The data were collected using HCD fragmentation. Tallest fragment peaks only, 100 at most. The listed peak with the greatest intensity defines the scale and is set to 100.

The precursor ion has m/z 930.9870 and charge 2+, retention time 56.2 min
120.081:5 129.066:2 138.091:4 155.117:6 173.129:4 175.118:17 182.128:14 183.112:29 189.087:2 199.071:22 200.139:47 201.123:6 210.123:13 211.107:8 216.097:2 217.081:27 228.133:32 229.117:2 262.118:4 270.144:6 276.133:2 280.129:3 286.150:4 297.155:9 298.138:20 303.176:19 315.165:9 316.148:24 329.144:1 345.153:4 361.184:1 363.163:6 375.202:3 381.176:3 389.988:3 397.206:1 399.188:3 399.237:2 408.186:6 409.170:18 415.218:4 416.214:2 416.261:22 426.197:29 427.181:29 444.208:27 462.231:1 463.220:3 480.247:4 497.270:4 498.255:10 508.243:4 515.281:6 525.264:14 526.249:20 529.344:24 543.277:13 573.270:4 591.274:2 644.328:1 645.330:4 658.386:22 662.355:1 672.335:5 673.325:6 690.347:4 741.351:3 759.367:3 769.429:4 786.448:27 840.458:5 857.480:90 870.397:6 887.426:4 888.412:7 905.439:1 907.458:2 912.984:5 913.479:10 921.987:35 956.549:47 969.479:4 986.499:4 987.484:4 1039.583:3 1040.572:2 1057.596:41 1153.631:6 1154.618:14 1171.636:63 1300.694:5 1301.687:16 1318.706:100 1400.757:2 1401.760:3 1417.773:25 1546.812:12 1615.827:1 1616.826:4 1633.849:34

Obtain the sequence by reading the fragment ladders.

With m/z 930.9870 and charge 2+, the precursor has a neutral mass of 1859.959 Da.

Here is the y series, read from the C-terminus and starting from water plus a proton (19.018):
y1 175.118: +156.100 = R
y2 303.176: +128.058 = Q
y3 416.261: +113.085 = L/I
y4 529.344: +113.083 = L/I
y5 658.386: +129.042 = E
y6 786.448: +128.062 = Q
y7 857.480: +71.032 = A
y8 956.549: +99.069 = V
y9 1057.596: +101.047 = T
y10 1171.636: +114.040 = N
y11 1318.706: +147.070 = F
y12 1417.773: +99.067 = V
y13 1546.812: +129.039 = E
y14 1633.849: +87.037 = S
Intact peptide (MH+) less the final y ion: 227.12 = possibly L/I + N, or Q + V

Series: b; read from: N-terminus; start: a proton (1.007):
b2 228.133: +227.126 = possibly A + R, or L/I + N, or Q + V
b3 315.165: +87.032 = S
b4 444.208: +129.043 = E
b5 543.277: +99.069 = V
b6 690.347: +147.070 = F
b8 905.439: +215.092 = possibly N + T, or Q + S

These singly charged ions give only part of the sequence: <gap 227.126>SEVFNTVAQELLQR. Read L as L or I.

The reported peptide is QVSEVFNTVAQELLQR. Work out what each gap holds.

- QV: calculated 227.127, observed 227.126
The peptide's calculated mass is 1859.974 Da.

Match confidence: almost certain, 99%
Labelled peaks:
  120.081 F immonium
  173.129 internal-TV-CO
  175.118 y1
  183.112 internal-TV-H2O
  189.087 internal-SE-CO
  199.071 internal-SE-H2O
  200.139 a2
  201.123 internal-TV
  210.123 b2-H2O
  211.107 b2-NH3
  216.097 internal-NT
  217.081 internal-SE
  228.133 b2
  229.117 internal-EV
  262.118 internal-FN
  286.150 y2-NH3
  297.155 b3-H2O
  298.138 b3-NH3
  303.176 y2
  315.165 b3
  316.148 internal-VSE
  329.144 internal-AQE
  345.153 internal-FNT-H2O
  361.184 internal-VFN
  363.163 internal-FNT
  399.237 y3-NH3
  415.218 internal-VSEV
  416.214 a4
  416.261 y3
  426.197 b4-H2O
  427.181 b4-NH3
  444.208 b4
  462.231 internal-VFNT
  463.220 internal-SEVF
  515.281 a5
  525.264 b5-H2O
  526.249 b5-NH3
  529.344 y4
  543.277 b5
  658.386 y5
  672.335 b6-H2O
  690.347 b6
  786.448 y6
  840.458 y7-NH3
  857.480 y7
  887.426 b8-H2O
  888.412 b8-NH3
  905.439 b8
  921.987 parent-H2O 2+
  956.549 y8
  986.499 b9-H2O
  1039.583 y9-H2O
  1040.572 y9-NH3
  1057.596 y9
  1153.631 y10-H2O
  1154.618 y10-NH3
  1171.636 y10
  1300.694 y11-H2O
  1301.687 y11-NH3
  1318.706 y11
  1400.757 y12-NH3
  1401.760 y12-NH3 13C
  1417.773 y12
  1546.812 y13
  1615.827 y14-H2O
  1616.826 y14-NH3
  1633.849 y14